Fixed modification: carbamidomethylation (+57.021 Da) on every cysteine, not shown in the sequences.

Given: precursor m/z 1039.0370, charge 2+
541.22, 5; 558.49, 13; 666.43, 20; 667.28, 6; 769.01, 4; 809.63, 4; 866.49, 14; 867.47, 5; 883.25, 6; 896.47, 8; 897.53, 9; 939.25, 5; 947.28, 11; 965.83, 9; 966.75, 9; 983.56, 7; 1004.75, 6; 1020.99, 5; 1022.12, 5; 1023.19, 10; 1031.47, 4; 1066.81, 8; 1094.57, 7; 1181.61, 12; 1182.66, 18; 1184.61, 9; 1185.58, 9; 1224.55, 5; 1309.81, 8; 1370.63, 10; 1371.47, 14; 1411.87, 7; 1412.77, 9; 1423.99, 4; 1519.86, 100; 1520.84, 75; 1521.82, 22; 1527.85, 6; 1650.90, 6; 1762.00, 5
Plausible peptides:
1) IAQNMPLQSDITVDYALGK - 99%
Elemental formula: C91H149N23O30S; Monoisotopic mass: 2076.0561 Da; Precursor mass error: +1.6 ppm; Explained intensity: 62%; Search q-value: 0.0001; Source protein: Endolytic murein transglycosylase (mltG, A0AAC9W284); Residues: 396-414; Protein's organism: Eubacterium limosum
Peaks accounted for:
1519.86: y14
1520.84: y14 isotope
666.43: y6
866.49: y8
558.49: b5
1181.61: y11
947.28: y17^2+
1309.81: y12
896.47: b8
983.56: b9
1411.87: b13
1094.57: y10
1650.90: y15
883.25: y16^2+
667.28: y6 isotope
867.47: y8 isotope
541.22: b5-17

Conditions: Organism(s): Eubacterium limosum. Sample conditions: strain: ATCC 8486; genome: CP019962.1; material: cells; treatment: gamma-butyrobetaine as growth substrate; dose: 50 mM; medium: defined anaerobic low salt medium. Digestion protease: trypsin. Instrument for these spectra: Orbitrap Fusion. The fragment scans are low resolution (about ±0.5 m/z).